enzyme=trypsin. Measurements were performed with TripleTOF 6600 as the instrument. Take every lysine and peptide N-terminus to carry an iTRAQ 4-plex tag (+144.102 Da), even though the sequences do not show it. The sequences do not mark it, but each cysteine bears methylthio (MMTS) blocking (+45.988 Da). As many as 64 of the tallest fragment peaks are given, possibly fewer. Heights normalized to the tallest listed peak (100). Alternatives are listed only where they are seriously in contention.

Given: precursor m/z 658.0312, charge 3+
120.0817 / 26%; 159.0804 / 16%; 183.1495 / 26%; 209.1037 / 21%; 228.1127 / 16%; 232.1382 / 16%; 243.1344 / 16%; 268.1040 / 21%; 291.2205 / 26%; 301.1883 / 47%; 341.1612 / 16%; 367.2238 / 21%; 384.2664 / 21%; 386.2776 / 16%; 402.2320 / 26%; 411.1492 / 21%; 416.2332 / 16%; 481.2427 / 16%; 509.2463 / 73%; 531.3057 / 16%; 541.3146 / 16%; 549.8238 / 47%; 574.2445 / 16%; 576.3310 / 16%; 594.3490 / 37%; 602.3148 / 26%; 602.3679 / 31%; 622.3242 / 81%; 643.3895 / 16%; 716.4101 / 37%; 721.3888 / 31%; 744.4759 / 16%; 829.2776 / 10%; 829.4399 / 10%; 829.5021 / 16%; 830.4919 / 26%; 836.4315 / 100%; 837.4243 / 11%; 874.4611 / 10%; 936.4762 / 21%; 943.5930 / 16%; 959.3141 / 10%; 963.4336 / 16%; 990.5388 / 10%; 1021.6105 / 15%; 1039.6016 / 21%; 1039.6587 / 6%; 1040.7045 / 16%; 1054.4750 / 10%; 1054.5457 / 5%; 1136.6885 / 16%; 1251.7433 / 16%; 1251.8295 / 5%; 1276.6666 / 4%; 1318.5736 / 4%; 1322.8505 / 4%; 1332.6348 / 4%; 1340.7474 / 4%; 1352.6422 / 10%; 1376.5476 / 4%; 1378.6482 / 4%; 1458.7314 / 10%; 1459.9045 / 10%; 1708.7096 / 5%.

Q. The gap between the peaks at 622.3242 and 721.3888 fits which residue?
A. Spacing 99.0646 -> valine (V), residue mass 99.0684.

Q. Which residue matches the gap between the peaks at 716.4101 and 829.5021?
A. For a gap of 113.0920, the match is leucine or isoleucine (L/I), with residue mass 113.0841.

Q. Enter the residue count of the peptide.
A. It contains 16 residues.

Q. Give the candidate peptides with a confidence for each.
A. SYNLVDPPLINTVQVR - very strong, 99%

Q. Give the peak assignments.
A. 232.1382 [b1], 509.2463 [b3], 602.3679 [y5], 622.3242 [b4], 716.4101 [y6], 721.3888 [b5], 829.5021 [y7], 836.4315 [b6], 1021.6105 [y9-H2O], 1136.6885 [y10]